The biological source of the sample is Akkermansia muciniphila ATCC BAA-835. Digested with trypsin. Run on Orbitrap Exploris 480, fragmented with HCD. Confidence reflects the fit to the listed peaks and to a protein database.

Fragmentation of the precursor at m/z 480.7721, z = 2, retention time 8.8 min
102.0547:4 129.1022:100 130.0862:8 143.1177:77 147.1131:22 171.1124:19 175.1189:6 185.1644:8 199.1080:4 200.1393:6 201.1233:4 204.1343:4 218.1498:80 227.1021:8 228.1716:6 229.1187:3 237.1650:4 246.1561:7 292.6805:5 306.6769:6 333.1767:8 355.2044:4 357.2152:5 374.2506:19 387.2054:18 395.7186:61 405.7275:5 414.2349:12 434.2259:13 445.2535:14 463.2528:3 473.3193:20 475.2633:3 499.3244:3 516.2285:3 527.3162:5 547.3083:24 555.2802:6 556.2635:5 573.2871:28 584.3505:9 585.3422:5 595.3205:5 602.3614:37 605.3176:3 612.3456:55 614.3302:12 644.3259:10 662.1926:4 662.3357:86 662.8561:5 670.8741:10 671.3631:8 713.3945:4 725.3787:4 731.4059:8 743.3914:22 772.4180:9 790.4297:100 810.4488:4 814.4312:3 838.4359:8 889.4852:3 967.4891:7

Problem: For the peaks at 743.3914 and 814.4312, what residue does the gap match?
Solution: Gap: 71.0398 | Match: alanine (A) | Residue mass: 71.0371

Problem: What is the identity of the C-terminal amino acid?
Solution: Residue: lysine (K).

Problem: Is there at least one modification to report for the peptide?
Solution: Modifications to report: none.

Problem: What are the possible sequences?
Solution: AVKDLTDAK
Confidence: secure

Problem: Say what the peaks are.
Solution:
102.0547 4 none
129.1022 100 y1-18
130.0862 8 y1-17
143.1177 77 a2
147.1131 22 y1
171.1124 19 b2
175.1189 6 none
185.1644 8 none
199.1080 4 b4-17(2+)
200.1393 6 y2-18
201.1233 4 y2-17
204.1343 4 none
218.1498 80 y2
227.1021 8 none
228.1716 6 int VK
229.1187 3 int DL
237.1650 4 none
246.1561 7 none
292.6805 5 none
306.6769 6 none
333.1767 8 y3
355.2044 4 none
357.2152 5 int KDL
374.2506 19 none
387.2054 18 y7-17(2+)
395.7186 61 y7(2+)
405.7275 5 none
414.2349 12 b4
434.2259 13 y4
445.2535 14 y8(2+)
463.2528 3 none
473.3193 20 none
475.2633 3 none
499.3244 3 a5
516.2285 3 none
527.3162 5 b5
547.3083 24 y5
555.2802 6 none
556.2635 5 none
573.2871 28 none
584.3505 9 none
585.3422 5 none
595.3205 5 none
602.3614 37 none
605.3176 3 none
612.3456 55 none
614.3302 12 none
644.3259 10 y6-18
662.1926 4 none
662.3357 86 y6
662.8561 5 none
670.8741 10 none
671.3631 8 none
713.3945 4 none
725.3787 4 b7-18
731.4059 8 none
743.3914 22 b7
772.4180 9 y7-18
790.4297 100 y7
810.4488 4 none
814.4312 3 b8
838.4359 8 none
889.4852 3 none
967.4891 7 none
Likely co-fragmented peptide: VIRENPEEVKAR/3 at m/z 480.60, with y1 175.1189, y2 246.1561, y3 374.2506, y4 473.3193, y5 602.3614, b5 612.3456, y6 731.4059, b7 838.4359, b8 967.4891